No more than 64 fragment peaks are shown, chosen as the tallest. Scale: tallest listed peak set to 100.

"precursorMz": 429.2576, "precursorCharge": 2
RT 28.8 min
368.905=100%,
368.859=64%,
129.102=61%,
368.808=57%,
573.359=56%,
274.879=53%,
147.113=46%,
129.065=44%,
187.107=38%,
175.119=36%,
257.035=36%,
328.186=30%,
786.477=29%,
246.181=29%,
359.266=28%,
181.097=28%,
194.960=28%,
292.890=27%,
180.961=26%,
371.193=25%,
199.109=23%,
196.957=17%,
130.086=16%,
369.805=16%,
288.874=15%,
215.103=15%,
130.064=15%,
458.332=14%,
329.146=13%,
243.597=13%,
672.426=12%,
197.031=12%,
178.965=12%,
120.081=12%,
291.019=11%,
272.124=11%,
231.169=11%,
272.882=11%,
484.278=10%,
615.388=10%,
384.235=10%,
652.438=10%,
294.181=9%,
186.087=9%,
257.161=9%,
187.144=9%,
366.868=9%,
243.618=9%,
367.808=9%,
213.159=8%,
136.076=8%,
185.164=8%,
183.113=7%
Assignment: AGGVDVLVK
Chance of being right: 99%
Calculated monoisotopic mass: 856.5018 Da
Residues whose order the peaks leave open: none
Peak annotations: 147.113 (y1), 246.181 (y2), 359.266 (y3), 458.332 (y4), 573.359 (y5), 672.426 (y6), 786.477 (y8), 129.065 (b2), 186.087 (b3), 129.102 (y1-H2O), 130.086 (y1-NH3), 272.124 (internal GVD), 328.186 (internal DVL), 329.146 (internal GGVD), 371.193 (internal GVDV)

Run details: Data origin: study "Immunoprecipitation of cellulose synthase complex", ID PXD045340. Sample species: Arabidopsis thaliana. Sample details: material: seedlings; genotype: expressing LTi6b-GFP; treatment: control bait LTi6b-GFP; time: 10 days old; extract: GFP-Trap immunoprecipitation, on-bead trypsin digest. enzyme=trypsin. Tandem mass spectra were obtained on Q Exactive by means of HCD fragmentation.